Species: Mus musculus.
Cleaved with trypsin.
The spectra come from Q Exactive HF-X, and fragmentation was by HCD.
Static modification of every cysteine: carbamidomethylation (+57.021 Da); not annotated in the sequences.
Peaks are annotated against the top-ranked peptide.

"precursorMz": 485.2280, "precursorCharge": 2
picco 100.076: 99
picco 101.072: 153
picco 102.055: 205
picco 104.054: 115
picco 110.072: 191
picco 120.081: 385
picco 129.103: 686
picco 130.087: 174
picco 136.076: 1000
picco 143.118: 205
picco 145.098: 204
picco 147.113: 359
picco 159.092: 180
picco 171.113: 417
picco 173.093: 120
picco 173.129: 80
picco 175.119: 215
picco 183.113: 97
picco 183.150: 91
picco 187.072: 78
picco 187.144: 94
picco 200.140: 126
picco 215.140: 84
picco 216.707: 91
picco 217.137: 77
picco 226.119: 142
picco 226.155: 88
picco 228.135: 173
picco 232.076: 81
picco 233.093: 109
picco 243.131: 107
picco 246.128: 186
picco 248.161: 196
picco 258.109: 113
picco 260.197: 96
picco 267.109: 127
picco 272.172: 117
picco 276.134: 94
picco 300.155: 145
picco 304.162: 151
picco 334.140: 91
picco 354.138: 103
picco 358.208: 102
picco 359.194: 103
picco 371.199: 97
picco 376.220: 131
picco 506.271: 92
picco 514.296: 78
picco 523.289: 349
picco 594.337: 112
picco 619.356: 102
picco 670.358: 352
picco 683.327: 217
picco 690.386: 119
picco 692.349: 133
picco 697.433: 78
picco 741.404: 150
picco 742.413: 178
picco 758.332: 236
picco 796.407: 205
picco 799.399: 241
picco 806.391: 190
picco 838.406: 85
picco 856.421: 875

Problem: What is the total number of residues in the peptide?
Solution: A total of 7 residues.

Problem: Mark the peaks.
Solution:
  147.113 y1
  260.197 y2
  692.349 y5
  806.391 y6
  129.103 y1-H2O
  130.087 y1-NH3
  104.054 imm M
  136.076 imm Y
  159.092 imm W

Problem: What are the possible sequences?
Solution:
1. YNDMWLK (0.99)
Probably mixed in: LGEFFQTK (2+), giving b2 171.113, y2 248.161, b3 300.155, y3 376.220, y4 523.289, y5 670.358, y6 799.399, y7 856.421